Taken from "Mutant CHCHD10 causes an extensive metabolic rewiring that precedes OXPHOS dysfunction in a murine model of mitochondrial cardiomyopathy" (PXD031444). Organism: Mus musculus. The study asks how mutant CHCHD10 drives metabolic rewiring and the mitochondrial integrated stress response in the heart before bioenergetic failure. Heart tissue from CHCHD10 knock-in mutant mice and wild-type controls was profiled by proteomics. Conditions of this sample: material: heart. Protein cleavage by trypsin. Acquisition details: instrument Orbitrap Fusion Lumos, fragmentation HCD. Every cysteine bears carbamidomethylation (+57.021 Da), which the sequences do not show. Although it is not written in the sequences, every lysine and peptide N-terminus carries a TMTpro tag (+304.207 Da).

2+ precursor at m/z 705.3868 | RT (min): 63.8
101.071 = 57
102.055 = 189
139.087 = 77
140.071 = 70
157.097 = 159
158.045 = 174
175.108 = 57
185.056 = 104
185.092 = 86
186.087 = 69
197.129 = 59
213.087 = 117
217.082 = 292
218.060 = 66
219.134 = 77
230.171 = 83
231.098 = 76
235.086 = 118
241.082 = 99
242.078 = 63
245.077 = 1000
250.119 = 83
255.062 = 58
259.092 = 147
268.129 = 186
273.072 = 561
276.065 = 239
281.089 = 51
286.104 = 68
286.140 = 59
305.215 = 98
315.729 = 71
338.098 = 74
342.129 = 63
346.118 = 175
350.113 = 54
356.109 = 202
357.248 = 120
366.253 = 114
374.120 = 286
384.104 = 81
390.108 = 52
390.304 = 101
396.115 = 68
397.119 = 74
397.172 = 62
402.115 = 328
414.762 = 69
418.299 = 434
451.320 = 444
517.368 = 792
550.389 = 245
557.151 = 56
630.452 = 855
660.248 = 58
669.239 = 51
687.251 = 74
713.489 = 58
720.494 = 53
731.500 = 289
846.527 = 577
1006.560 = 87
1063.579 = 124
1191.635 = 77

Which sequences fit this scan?
IVITDCGQLS
Probability: 99%

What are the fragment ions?
219.134 y2 +LS, 418.299 b1 +I, 517.368 b2 +V, 630.452 b3 +I, 731.500 b4 +T, 846.527 b5 +D, 1006.560 b6 +C, 1063.579 b7 +G, 1191.635 b8 +Q, 713.489 b4-H2O, 390.304 a1, 346.118 internal CGQ, 101.071 imm(Q), 305.215 cleaved tag

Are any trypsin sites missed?
None.

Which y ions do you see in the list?
y2.

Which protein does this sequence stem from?
Peptidyl-prolyl cis-trans isomerase F, mitochondrial (Ppif, Q99KR7), residues 197 to 206.

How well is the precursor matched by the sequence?
The m/z calculates to 705.3851, so the error is +2.4 ppm.